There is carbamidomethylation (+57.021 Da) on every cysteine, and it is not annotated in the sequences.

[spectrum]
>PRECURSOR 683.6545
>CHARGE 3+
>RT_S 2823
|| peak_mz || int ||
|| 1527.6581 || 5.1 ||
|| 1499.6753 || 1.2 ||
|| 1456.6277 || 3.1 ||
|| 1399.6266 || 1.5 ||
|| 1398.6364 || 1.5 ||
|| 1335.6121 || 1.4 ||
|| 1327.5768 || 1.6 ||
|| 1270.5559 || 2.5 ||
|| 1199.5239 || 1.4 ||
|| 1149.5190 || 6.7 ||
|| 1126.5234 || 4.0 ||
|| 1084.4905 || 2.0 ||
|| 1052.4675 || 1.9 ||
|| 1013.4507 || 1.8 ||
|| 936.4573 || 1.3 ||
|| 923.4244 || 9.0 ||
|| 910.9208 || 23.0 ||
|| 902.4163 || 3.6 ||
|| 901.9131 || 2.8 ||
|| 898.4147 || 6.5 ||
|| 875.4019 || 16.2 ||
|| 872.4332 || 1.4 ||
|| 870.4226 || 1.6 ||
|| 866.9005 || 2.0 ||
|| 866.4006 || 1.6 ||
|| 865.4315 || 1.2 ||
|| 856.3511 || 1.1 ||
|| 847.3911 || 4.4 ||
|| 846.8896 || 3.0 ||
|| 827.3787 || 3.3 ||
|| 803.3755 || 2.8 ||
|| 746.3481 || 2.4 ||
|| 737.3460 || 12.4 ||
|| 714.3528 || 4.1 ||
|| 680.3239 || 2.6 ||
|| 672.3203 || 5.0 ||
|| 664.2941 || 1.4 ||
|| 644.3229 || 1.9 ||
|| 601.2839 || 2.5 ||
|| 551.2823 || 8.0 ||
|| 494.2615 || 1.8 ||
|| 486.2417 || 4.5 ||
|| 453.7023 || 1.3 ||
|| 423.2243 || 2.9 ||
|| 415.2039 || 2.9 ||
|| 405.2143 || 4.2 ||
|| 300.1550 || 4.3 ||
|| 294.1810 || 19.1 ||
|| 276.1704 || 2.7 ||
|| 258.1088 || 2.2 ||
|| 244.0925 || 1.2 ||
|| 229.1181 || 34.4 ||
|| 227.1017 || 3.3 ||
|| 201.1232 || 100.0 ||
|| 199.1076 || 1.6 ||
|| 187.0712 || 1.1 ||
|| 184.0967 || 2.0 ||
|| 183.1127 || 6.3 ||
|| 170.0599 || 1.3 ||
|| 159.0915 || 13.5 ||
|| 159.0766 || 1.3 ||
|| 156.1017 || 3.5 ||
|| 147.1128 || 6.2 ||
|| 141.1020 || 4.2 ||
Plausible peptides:
  DLAGSNRWPEWGEGAEFK - 99%
PTMs: none
Chemical formula: C92H129N25O29
Precursor error: +1.4 ppm
Share of listed intensity explained: 81%
Cleavages seen: 16 of 17
Organism: Caulobacter vibrioides
Order taken from the database: D1-L2
Assignments:
147.1128  y1+
159.0766  internal GE-CO
159.0915  immonium W
187.0712  internal GE
199.1076  internal PE-CO
201.1232  a2+
227.1017  internal PE
229.1181  b2+
244.0925  internal GEG
258.1088  internal EGA
276.1704  y2-H2O+
294.1810  y2+
300.1550  b3+
405.2143  y3-H2O+
415.2039  internal GSNR
423.2243  y3+
453.7023  y8-NH3++
494.2615  y4+
551.2823  y5+
680.3239  y6+
714.3528  b7+
737.3460  y7+
746.3481  y12++
803.3755  y13++
846.8896  y14++
847.3911  y14++ isotope
866.4006  y15-H2O++
866.9005  y15-H2O++ isotope
875.4019  y15++
901.9131  y16-H2O++
902.4163  y16-H2O++ isotope
910.9208  y16++
923.4244  y8+
1052.4675  y9+
1126.5234  b10+
1149.5190  y10+

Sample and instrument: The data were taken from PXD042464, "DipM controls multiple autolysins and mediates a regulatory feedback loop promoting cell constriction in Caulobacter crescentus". In terms of species, the sample is from Caulobacter vibrioides. Formaldehyde-crosslinked cells grown in M2G with xylose were lysed (French press, Triton X-100), anti-FLAG magnetic bead pull-down, on-bead trypsin digestion, C18 cleanup, LC-MS/MS on Q Exactive Plus. Experimental condition: strain: NA1000 derivative; material: cells; extract: anti-FLAG co-immunoprecipitation after formaldehyde crosslinking. Enzymatic digestion was performed using trypsin. The fragmentation method was HCD, and the measurements were made on Q Exactive Plus.